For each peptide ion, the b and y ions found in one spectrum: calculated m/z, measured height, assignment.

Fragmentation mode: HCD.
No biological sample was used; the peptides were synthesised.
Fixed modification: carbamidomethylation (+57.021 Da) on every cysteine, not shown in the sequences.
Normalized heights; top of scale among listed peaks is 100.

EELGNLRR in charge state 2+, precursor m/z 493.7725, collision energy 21
BEGIN PEAKS
175.119 | 36 <y1>
259.092 | 12 <b2>
308.188 | 4 <y5 2+>
364.730 | 100 <y6 2+>
429.251 | 69 <y7 2+>
615.369 | 6 <y5>
728.453 | 3 <y6>
812.426 | 25 <b7>
END PEAKS

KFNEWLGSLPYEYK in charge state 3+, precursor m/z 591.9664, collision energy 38
BEGIN PEAKS
147.113 | 19 <y1>
276.171 | 3 <b2>
310.176 | 52 <y2>
350.171 | 27 <y5 2+>
353.171 | 7 <b5 2+>
390.214 | 5 <b3>
406.713 | 1 <y6 2+>
409.713 | 1 <b6 2+>
438.224 | 1 <b7 2+>
439.219 | 21 <y3>
519.256 | 19 <b4>
602.282 | 27 <y4>
699.335 | 100 <y5>
705.336 | 32 <b5>
812.419 | 6 <y6>
814.393 | 1 <b13 2+>
818.420 | 6 <b6>
875.441 | 6 <b7>
899.451 | 5 <y7>
956.472 | 14 <y8>
962.473 | 7 <b8>
1069.556 | 1 <y9>
1075.557 | 1 <b9>
END PEAKS

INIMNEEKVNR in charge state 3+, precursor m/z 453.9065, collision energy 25
BEGIN PEAKS
175.119 | 1 <y1>
228.134 | 29 <b2>
258.666 | 1 <y4 2+>
289.162 | 3 <y2>
323.188 | 1 <y5 2+>
341.218 | 2 <b3>
387.709 | 1 <y6 2+>
388.230 | 5 <y3>
444.730 | 22 <y7 2+>
510.251 | 56 <y8 2+>
516.325 | 4 <y4>
566.793 | 89 <y9 2+>
623.814 | 100 <y10 2+>
645.368 | 6 <y5>
774.410 | 4 <y6>
888.453 | 11 <y7>
1019.494 | 9 <y8>
END PEAKS

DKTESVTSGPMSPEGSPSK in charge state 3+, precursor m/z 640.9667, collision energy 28
BEGIN PEAKS
147.113 | 4 <y1>
173.092 | 1 <b3 2+>
234.145 | 1 <y2>
244.129 | 4 <b2>
331.198 | 18 <y3>
345.177 | 1 <b3>
351.177 | 52 <y7 2+>
381.187 | 6 <b7 2+>
394.693 | 18 <y8 2+>
418.230 | 1 <y4>
453.214 | 1 <b9 2+>
474.219 | 5 <b4>
475.251 | 12 <y5>
501.741 | 9 <b10 2+>
508.740 | 45 <y10 2+>
537.250 | 14 <y11 2+>
561.251 | 9 <b5>
567.261 | 2 <b11 2+>
580.766 | 4 <y12 2+>
604.294 | 10 <y6>
610.777 | 5 <b12 2+>
631.290 | 4 <y13 2+>
660.320 | 17 <b6>
701.346 | 100 <y7>
761.368 | 7 <b7>
788.378 | 55 <y8>
839.385 | 3 <y17 2+>
848.400 | 5 <b8>
905.421 | 26 <b9>
919.419 | 14 <y9>
1016.472 | 22 <y10>
1073.493 | 8 <y11>
1133.514 | 7 <b11>
1160.525 | 7 <y12>
1220.546 | 7 <b12>
END PEAKS

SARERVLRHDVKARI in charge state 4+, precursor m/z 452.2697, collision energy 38
BEGIN PEAKS
132.102 | 14 <y1>
159.076 | 11 <b2>
288.203 | 8 <y2>
293.705 | 24 <y5 2+>
300.664 | 22 <b5 2+>
323.530 | 10 <b8 3+>
359.240 | 33 <y3>
369.216 | 7 <b9 3+>
407.558 | 100 <b10 3+>
419.748 | 90 <y7 2+>
483.280 | 11 <b12 3+>
484.791 | 17 <b8 2+>
487.335 | 58 <y4>
497.799 | 11 <y8 2+>
497.967 | 10 <y12 3+>
506.959 | 26 <b13 3+>
553.320 | 10 <b9 2+>
554.341 | 15 <y9 2+>
586.404 | 34 <y5>
603.875 | 8 <y10 2+>
701.430 | 12 <y6>
END PEAKS

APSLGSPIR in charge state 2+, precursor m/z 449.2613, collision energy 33
BEGIN PEAKS
169.097 | 40 <b2>
175.119 | 45 <y1>
256.129 | 16 <b3>
288.203 | 6 <y2>
385.256 | 13 <y3>
413.743 | 48 <y8 2+>
472.288 | 12 <y4>
529.309 | 77 <y5>
642.393 | 32 <y6>
729.425 | 100 <y7>
END PEAKS

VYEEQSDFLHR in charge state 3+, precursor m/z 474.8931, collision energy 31
BEGIN PEAKS
175.119 | 46 <y1>
263.139 | 28 <b2>
286.669 | 11 <y4 2+>
312.178 | 71 <y2>
344.182 | 2 <y5 2+>
387.698 | 10 <y6 2+>
392.182 | 4 <b3>
425.262 | 46 <y3>
451.728 | 12 <y7 2+>
516.249 | 16 <y8 2+>
521.224 | 3 <b4>
580.770 | 26 <y9 2+>
662.302 | 27 <y10 2+>
687.357 | 47 <y5>
774.389 | 100 <y6>
902.448 | 45 <y7>
1031.490 | 34 <y8>
1160.533 | 5 <y9>
END PEAKS

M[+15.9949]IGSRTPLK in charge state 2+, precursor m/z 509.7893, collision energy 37
BEGIN PEAKS
147.113 | 40 <y1>
260.197 | 5 <y2>
261.127 | 8 <b2>
318.148 | 2 <b3>
331.668 | 7 <b6 2+>
357.250 | 10 <y3>
379.730 | 3 <y7 2+>
458.297 | 3 <y4>
561.281 | 3 <b5>
614.398 | 3 <y5>
662.329 | 7 <b6>
701.430 | 8 <y6>
758.452 | 100 <y7>
871.536 | 12 <y8>
872.466 | 9 <b8>
END PEAKS

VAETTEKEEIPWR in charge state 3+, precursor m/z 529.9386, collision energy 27
BEGIN PEAKS
171.113 | 31 <b2>
175.119 | 3 <y1>
229.629 | 10 <y3 2+>
286.171 | 1 <y4 2+>
300.155 | 4 <b3>
361.198 | 2 <y2>
380.198 | 1 <b7 2+>
401.203 | 2 <b4>
444.719 | 1 <b8 2+>
458.251 | 44 <y3>
479.261 | 4 <y7 2+>
502.251 | 1 <b5>
509.240 | 4 <b9 2+>
543.783 | 3 <y8 2+>
565.782 | 1 <b10 2+>
571.335 | 6 <y4>
594.306 | 12 <y9 2+>
614.309 | 1 <b11 2+>
631.293 | 1 <b6>
644.830 | 32 <y10 2+>
709.352 | 98 <y11 2+>
744.870 | 100 <y12 2+>
759.388 | 1 <b7>
829.420 | 8 <y6>
888.431 | 1 <b8>
957.515 | 4 <y7>
1017.474 | 12 <b9>
1086.558 | 2 <y8>
1130.558 | 2 <b10>
1187.605 | 1 <y9>
END PEAKS